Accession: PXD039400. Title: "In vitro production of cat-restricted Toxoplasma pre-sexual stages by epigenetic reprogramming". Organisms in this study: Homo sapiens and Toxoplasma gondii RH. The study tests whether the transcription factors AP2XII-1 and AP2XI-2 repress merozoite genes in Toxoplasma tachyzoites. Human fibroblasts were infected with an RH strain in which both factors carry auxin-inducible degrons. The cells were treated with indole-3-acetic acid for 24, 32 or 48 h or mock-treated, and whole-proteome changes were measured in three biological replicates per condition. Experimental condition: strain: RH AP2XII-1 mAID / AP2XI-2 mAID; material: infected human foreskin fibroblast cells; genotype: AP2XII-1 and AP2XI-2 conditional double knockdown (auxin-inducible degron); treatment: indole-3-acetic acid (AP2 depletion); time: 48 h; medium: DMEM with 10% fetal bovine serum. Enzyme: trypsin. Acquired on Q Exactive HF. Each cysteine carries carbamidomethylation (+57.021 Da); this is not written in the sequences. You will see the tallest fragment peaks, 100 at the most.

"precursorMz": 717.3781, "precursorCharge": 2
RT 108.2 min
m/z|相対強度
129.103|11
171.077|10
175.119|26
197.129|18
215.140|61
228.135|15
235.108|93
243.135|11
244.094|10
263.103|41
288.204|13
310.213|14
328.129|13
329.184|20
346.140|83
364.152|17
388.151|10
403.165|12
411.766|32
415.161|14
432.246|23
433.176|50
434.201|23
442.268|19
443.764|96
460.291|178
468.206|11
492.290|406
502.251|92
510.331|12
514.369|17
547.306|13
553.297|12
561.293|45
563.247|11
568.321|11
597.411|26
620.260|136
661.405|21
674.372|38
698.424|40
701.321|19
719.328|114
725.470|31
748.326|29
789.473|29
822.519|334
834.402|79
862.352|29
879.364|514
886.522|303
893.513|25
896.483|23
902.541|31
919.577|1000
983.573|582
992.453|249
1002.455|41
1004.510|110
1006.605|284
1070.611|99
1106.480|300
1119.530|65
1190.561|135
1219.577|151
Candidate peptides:
#1 DFTSPPQM(+15.99)IIIR (confidence 0.99)
Monoisotopic mass: 1432.7384 Da
Precursor error: +2.2 ppm
Cleavages seen: 9 of 11
Source protein: protein-synthesizing GTPase (BN1205_061320, B9PW44)
Protein's organism: Toxoplasma gondii
Residues whose order the peaks leave open: D1-F2
Peaks accounted for:
919.58	y8-CH4SO
983.57	y8
492.29	y8 2+
822.52	y7-CH4SO
886.52	y7
1006.61	y9-CH4SO
460.29	y8-CH4SO 2+
1070.61	y9
443.76	y7 2+
235.11	a2
346.14	b3-H2O
433.18	b4-H2O
263.10	b2
411.77	y7-CH4SO 2+
725.47	y6-CH4SO
789.47	y6
597.41	y5-CH4SO
175.12	y1
661.41	y5
364.15	b3
514.37	y4
288.20	y2
Looks chimeric with: EIADGLCLEVEGK, 2+, precursor 716.86. Ions: b2 243.14, y4 432.25, y5 561.29, y6 674.37, y7 834.40, y9 1004.51